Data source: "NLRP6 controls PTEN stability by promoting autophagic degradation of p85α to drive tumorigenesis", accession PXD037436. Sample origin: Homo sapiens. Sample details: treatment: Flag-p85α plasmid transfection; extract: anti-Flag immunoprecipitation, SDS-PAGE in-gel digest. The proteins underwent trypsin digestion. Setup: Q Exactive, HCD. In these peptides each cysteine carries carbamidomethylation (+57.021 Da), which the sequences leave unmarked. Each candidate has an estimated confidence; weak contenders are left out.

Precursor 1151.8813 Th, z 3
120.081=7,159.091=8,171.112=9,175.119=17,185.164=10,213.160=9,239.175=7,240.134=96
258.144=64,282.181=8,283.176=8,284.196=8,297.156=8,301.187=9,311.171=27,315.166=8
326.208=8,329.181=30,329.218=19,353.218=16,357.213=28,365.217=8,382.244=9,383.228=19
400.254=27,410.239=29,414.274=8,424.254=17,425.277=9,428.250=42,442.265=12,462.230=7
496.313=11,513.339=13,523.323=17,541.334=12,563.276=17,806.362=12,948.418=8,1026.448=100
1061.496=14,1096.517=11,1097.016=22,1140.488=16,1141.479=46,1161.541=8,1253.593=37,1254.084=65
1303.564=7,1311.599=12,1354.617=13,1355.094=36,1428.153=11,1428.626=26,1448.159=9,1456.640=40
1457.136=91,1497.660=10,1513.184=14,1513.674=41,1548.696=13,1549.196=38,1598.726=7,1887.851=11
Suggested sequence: GSLVALGFSDGQEARPEEIGWLN(deam)GYNETTGER (fairly high, 85%) or anything else (very low, 15%)
Modifications: deamidation on N23 | Chemical formula: C149H225N41O54 | Theoretical neutral mass: 3452.6121 Da | Matched intensity: 71% | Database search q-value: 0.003 | Protein: Phosphatidylinositol 3-kinase regulatory subunit alpha (PIK3R1, P27986) | Location: 35-66 | Species: Homo sapiens | Order taken from the database: G1-L3, G11-Q12, R15-I19, G20-L22, G24-Y25, N26-E27, T29-E31
Peak labels: {"120.081": "F immonium", "159.091": "W immonium", "171.112": "VA internal", "175.119": "y(1)", "185.164": "LV-CO internal", "213.160": "LV internal", "240.134": "b(3)-H2O", "258.144": "b(3)", "284.196": "LVA internal", "329.218": "a(4)", "357.213": "b(4)", "400.254": "a(5)", "410.239": "b(5)-H2O", "428.250": "b(5)", "462.230": "y(4)", "513.339": "a(6)", "523.323": "b(6)-H2O", "541.334": "b(6)", "563.276": "y(5)", "806.362": "y(7)", "1026.448": "y(9)", "1061.496": "y(18)^2+", "1097.016": "y(19)^2+", "1141.479": "y(10)", "1161.541": "y(20)^2+", "1254.084": "y(22)^2+", "1311.599": "y(23)^2+", "1355.094": "y(24)^2+", "1428.626": "y(25)^2+", "1448.159": "y(26)-H2O^2+", "1457.136": "y(26)^2+", "1497.660": "y(13)", "1513.674": "y(27)^2+", "1549.196": "y(28)^2+", "1598.726": "y(29)^2+"}